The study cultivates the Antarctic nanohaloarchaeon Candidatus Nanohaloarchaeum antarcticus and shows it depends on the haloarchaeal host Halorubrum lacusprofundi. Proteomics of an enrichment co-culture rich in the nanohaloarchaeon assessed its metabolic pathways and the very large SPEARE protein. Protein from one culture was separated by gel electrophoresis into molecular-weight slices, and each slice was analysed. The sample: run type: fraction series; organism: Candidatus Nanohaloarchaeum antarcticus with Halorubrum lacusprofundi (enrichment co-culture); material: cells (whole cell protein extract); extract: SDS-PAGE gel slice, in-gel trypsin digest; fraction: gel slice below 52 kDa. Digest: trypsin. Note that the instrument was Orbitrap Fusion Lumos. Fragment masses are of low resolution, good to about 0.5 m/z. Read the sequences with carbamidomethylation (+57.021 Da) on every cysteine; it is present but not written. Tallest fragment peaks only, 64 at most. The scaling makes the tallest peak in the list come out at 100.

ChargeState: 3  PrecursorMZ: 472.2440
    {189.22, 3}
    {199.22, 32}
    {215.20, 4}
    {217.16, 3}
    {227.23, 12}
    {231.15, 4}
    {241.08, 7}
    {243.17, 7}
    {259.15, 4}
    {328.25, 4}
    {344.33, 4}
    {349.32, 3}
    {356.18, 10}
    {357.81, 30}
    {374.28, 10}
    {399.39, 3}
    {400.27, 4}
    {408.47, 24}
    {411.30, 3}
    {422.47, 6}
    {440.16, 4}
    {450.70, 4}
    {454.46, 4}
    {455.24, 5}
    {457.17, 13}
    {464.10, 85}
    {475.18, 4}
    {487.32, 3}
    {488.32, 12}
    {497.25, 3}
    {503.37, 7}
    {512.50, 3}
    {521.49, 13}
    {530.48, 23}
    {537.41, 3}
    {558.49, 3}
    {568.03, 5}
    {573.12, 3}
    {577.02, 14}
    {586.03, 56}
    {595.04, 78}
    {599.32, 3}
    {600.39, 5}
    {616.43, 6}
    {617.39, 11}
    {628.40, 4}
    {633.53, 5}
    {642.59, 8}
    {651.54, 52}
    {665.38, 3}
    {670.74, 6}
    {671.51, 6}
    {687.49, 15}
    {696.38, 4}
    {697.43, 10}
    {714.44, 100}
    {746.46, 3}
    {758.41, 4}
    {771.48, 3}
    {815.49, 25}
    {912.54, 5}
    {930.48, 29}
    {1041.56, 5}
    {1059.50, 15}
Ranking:
  LLEEDTPENRAK, probability 99%
PTMs: none
Formula: C59H99N17O23
Matched intensity: 75%
Peak labels:
    {189.22, 3} = ?
    {199.22, 32} = a2+
    {215.20, 4} = ?
    {217.16, 3} = ?
    {227.23, 12} = b2+
    {231.15, 4} = ?
    {241.08, 7} = ?
    {243.17, 7} = ?
    {259.15, 4} = ?
    {328.25, 4} = a3+
    {344.33, 4} = ?
    {349.32, 3} = ?
    {356.18, 10} = b3+
    {357.81, 30} = y6++
    {374.28, 10} = y3+
    {399.39, 3} = ?
    {400.27, 4} = ?
    {408.47, 24} = y7++
    {411.30, 3} = ?
    {422.47, 6} = ?
    {440.16, 4} = ?
    {450.70, 4} = ?
    {454.46, 4} = ?
    {455.24, 5} = b8-H2O++
    {457.17, 13} = ?
    {464.10, 85} = b8++
    {475.18, 4} = ?
    {487.32, 3} = ?
    {488.32, 12} = y4+
    {497.25, 3} = ?
    {503.37, 7} = ?
    {512.50, 3} = ?
    {521.49, 13} = b9++ or y9-H2O++
    {530.48, 23} = y9++
    {537.41, 3} = ?
    {558.49, 3} = ?
    {568.03, 5} = ?
    {573.12, 3} = ?
    {577.02, 14} = ?
    {586.03, 56} = y10-H2O++
    {595.04, 78} = y10++
    {599.32, 3} = ?
    {600.39, 5} = ?
    {616.43, 6} = ?
    {617.39, 11} = y5+
    {628.40, 4} = ?
    {633.53, 5} = ?
    {642.59, 8} = ?
    {651.54, 52} = y11++
    {665.38, 3} = ?
    {670.74, 6} = ?
    {671.51, 6} = ?
    {687.49, 15} = ?
    {696.38, 4} = y6-H2O+
    {697.43, 10} = y6-NH3+
    {714.44, 100} = y6+
    {746.46, 3} = ?
    {758.41, 4} = ?
    {771.48, 3} = ?
    {815.49, 25} = y7+
    {912.54, 5} = ?
    {930.48, 29} = y8+
    {1041.56, 5} = ?
    {1059.50, 15} = y9+